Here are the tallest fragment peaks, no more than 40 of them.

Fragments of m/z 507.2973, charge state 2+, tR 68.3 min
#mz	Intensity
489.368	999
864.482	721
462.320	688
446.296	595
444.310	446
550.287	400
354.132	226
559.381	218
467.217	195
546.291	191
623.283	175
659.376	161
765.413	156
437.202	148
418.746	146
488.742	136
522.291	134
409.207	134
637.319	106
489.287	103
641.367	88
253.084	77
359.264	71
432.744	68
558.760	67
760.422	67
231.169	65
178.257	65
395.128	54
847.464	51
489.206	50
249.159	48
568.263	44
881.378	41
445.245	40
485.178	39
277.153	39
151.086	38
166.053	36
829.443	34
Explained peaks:
y2: 231.169
y3: 359.264
y4: 446.296
y5: 559.381
b4-H2O: 437.202
b5-H2O: 550.287
b6-H2O: 637.319
b7-H2O: 765.413
b8-H2O: 864.482
b8-H2O^2: 432.744
Peptide candidates: {"EPDLISKVL": 0.99}
Mods: none | Chemical formula: C46H80N10O15 | Share of listed intensity explained: 36% | From protein: Integrator complex subunit 1 (INTS1, Q8N201) | Protein's organism: Homo sapiens | Precursor neutral mass: 1012.580 Da | Stretches of unproven order: E1-L4, V8-L9
Probable second peptide in the scan: SPFLTITSM(ox)/2 at m/z 506.75, with y1 166.053, y2 253.084, y3 354.132, b4 445.245, y4 467.217, b5 546.291, y5 568.263, b6 659.376, b7 760.422

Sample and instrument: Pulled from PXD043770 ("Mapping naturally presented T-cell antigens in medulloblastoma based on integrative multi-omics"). The sample was sourced from Homo sapiens. Sample conditions: material: brain tumor tissue; clinical group: medulloblastoma; extract: HLA class I immunoprecipitation (W6/32). Protease: none. Instrument: Orbitrap Fusion Lumos; fragmentation: CID.